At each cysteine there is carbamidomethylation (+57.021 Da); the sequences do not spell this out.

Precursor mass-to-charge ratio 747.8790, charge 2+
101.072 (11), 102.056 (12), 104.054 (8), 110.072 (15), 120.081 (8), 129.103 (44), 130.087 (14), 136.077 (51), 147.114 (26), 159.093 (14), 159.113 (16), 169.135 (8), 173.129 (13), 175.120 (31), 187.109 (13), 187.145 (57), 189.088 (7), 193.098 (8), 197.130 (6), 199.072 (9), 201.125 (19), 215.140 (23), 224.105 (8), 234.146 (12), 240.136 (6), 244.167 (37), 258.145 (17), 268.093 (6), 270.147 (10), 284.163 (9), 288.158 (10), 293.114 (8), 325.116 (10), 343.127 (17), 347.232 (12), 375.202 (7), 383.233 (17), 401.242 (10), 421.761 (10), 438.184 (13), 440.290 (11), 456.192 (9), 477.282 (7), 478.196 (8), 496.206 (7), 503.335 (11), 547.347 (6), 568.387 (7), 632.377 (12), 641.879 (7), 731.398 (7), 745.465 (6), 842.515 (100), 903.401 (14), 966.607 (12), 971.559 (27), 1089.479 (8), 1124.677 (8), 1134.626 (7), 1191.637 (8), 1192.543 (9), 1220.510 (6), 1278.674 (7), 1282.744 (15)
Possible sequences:
1. ESSGYEPIESLKR | 0.99
Formula: C64H103N17O24; Theoretical neutral mass: 1493.7362 Da; Precursor error: +4.9 ppm; Matched intensity: 35%; Backbone bonds with an ion: 10 of 12; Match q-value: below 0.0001; From protein: non-specific serine/threonine protein kinase (CAALFM_CR06040WA, A0A1D8PT49); Residues: 569-581
Peak annotations:
175.120,y(1)
503.335,y(4)
632.377,y(5)
745.465,y(6)
842.515,y(7)
421.761,y(7)²⁺
971.559,y(8)
1134.626,y(9)
1191.637,y(10)
1278.674,y(11)
1192.543,b(11)
477.282,y(8)-H2O²⁺
199.072,b(2)-H2O
343.127,b(4)-H2O
102.056,a(1)
189.088,a(2)
136.077,immonium Y

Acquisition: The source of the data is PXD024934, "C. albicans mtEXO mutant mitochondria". Organism(s): Candida albicans. The sample: material: isolated mitochondria; extract: FASP trypsin digest. Enzyme used for proteolysis: trypsin. Data were collected with HCD fragmentation on LTQ Orbitrap Elite.